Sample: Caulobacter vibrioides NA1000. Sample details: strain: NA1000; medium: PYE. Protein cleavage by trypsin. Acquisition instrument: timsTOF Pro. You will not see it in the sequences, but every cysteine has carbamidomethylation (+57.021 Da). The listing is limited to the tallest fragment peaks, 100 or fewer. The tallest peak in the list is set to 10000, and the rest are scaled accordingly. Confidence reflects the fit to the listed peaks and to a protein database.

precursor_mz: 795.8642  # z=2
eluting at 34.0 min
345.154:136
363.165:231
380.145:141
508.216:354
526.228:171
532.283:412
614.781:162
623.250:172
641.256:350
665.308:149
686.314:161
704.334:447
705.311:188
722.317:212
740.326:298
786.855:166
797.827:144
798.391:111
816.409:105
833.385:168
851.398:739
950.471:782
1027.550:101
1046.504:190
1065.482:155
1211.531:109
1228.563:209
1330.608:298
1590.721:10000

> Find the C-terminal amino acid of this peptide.
Lysine, K.

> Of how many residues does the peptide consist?
Number of residues: 14.

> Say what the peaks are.
532.283,y4
704.334,y6
851.398,y7
950.471,y8
1065.482,y9
1228.563,y10
614.781,y10++
363.165,b4
526.228,b5
641.256,b6
740.326,b7
686.314,y6-H2O
833.385,y7-H2O
1211.531,y10-NH3
345.154,b4-H2O
508.216,b5-H2O
623.250,b6-H2O
722.317,b7-H2O
786.855,parent-H2O++
1590.721,parent
380.145,int(TYD)

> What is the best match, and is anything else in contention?
GGFTYDVFGDRNDK (very strong)

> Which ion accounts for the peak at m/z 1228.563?
The signal at m/z 1228.563 corresponds to y10, namely the last 10 residues (YDVFGDRNDK), charge 1+.

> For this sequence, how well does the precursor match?
The m/z should be 795.8628 in theory, so the error is +1.8 ppm.

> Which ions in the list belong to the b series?
b4, b5, b6 and b7.

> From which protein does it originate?
OAR protein (CCNA_00974, A0A0H3C6X0), residues 598 to 611.